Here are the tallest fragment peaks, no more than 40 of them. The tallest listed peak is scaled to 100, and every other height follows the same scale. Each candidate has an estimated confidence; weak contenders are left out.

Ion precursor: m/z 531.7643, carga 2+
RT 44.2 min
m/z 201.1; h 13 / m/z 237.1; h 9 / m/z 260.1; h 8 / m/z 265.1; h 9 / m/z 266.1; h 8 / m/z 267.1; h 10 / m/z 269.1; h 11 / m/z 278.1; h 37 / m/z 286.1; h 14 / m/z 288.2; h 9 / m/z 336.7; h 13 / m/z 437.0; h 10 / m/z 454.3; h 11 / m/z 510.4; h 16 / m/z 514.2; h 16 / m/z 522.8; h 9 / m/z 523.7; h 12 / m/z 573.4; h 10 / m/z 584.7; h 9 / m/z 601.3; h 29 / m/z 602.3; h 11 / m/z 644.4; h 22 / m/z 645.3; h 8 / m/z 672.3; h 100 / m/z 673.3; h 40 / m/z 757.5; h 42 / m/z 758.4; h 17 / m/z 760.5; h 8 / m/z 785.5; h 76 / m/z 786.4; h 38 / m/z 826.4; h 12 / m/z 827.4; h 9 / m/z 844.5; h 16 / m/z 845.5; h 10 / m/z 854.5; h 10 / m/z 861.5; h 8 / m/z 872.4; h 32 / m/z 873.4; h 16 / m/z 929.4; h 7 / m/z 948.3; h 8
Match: ERPAFALSGD, confident
PTMs: none | Formula: C46H71N13O16 | Precursor error: -0.1 ppm | Explained intensity: 70% | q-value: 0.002 | Peptide ends: one end was not made by the enzyme | Stretches of unproven order: E1-R2, P3-A4
Peaks accounted for:
y3-H2O 260.1
b2-NH3 269.1
y3 278.1
b2 286.1
b6(2+) 336.7
b4 454.3
precursor-H2O(2+) 522.8
b5 601.3
b5 13C 602.3
a6 644.4
b6 672.3
b6 13C 673.3
a7 757.5
b7 785.5
b7 13C 786.4
b8-H2O 854.5
b8 872.4
b8 13C 873.4
b9 929.4

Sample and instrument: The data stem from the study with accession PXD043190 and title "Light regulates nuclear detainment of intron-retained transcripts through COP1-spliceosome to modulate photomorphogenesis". The material is from Arabidopsis thaliana. Recorded for this sample: genotype: DCS6 overexpression (YFP tag); treatment: immunoprecipitation bait DCS6 (YFP tag). Digestion was done with trypsin. The instrument in this experiment was Orbitrap Fusion; ions were fragmented by HCD. Expect fragment mass errors of up to 0.5 m/z.